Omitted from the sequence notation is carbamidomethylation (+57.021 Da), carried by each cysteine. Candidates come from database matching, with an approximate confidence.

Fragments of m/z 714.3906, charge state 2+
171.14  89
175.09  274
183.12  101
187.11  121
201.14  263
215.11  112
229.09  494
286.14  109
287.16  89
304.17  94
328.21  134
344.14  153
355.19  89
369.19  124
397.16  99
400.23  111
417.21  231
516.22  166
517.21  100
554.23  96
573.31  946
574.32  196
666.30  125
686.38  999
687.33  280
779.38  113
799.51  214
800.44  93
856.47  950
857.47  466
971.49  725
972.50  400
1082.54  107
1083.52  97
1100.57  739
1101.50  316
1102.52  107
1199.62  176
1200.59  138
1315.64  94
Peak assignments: 175.09 = y1 | 201.14 = a2 | 229.09 = b2 | 286.14 = y2-H2O | 304.17 = y2 | 328.21 = b3 | 344.14 = y6++ | 400.23 = y3-NH3 or y7++ | 417.21 = y3 | 516.22 = y4 | 554.23 = b5-H2O | 573.31 = y5 | 574.32 = y5 M+1 | 686.38 = y6 | 687.33 = y6 M+1 | 799.51 = y7 | 800.44 = y7 M+1 | 856.47 = y8 | 857.47 = y8 M+1 | 971.49 = y9 | 972.50 = y9 M+1 | 1082.54 = y10-H2O | 1100.57 = y10 | 1101.50 = y10 M+1 | 1199.62 = y11 | 1200.59 = y11 M+1
Proposed sequence: LDVEDGILGVLER, 99%
Mods: none | Elemental formula: C62H106N16O22 | Theoretical neutral mass: 1426.7668 Da | Precursor error: -0.1 ppm | Intensity explained: 86% | Backbone bonds with an ion: 11 of 12 | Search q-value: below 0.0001 | Protein match: Uncharacterized protein (Tery_0196, Q119Y9) | Location: 159-171 | Species: Trichodesmium erythraeum | Neutral mass: 1426.767 Da

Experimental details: Species sampled: Trichodesmium erythraeum IMS101. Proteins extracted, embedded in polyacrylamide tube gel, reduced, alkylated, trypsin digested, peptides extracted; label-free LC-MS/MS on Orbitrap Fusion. Conditions of this sample: strain: IMS101. The enzyme used for digestion was trypsin. The mass spectrometer was Orbitrap Fusion. Expect fragment mass errors of up to 0.5 m/z.